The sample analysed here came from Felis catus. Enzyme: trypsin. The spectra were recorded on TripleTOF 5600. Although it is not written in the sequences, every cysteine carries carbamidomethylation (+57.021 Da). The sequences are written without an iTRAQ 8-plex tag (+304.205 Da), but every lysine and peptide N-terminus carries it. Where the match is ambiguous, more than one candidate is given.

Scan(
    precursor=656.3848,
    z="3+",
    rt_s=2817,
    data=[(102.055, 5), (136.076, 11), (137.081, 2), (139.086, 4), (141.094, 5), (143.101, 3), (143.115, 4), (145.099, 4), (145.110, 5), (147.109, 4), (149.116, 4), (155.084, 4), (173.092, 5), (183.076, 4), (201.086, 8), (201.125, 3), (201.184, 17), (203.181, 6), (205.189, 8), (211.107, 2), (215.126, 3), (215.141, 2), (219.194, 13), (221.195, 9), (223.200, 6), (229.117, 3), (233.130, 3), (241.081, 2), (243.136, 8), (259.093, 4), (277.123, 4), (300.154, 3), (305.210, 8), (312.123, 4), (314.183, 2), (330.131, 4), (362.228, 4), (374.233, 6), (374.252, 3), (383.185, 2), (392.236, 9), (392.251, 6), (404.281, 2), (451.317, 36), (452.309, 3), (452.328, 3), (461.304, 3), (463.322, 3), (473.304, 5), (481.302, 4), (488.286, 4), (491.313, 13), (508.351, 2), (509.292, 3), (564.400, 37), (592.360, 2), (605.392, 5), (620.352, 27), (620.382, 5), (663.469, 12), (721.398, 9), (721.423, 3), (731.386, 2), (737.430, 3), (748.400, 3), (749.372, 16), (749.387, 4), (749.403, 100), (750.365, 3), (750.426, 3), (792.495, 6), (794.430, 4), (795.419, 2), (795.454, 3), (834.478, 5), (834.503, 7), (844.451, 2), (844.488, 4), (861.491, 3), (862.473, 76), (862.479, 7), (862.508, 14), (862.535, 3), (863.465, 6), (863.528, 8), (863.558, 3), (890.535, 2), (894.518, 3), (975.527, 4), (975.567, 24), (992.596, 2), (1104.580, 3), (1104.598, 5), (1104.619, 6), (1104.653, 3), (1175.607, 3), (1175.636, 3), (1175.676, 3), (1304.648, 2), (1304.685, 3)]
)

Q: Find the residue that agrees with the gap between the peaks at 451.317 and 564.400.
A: Gap 113.083: leucine or isoleucine (L/I), residue mass 113.084.

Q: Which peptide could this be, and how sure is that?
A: SVEELLEAEVLK
Certainty: 99%

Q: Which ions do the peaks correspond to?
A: imm(E) = 102.06, int(AEV) = 300.15, intact tag = 305.21, int(EAE) = 330.13, b1 = 392.25, y1 = 451.32, a2 = 463.32, b2-18 = 473.30, y6-17(2+) = 488.29, b2 = 491.31, y2 = 564.40, a3 = 592.36, b3 = 620.35, y3 = 663.47, a4 = 721.40, b4-18 = 731.39, b4 = 749.40, b5-18 = 844.49, b5 = 862.48, y5 = 863.56, b6 = 975.57, y6 = 992.60, b7 = 1104.62, b8 = 1175.64, b9 = 1304.69

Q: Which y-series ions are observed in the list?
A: y1, y2, y3, y5 and y6.

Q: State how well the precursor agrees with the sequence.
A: The expected m/z is 656.3889, making the error -6.2 ppm.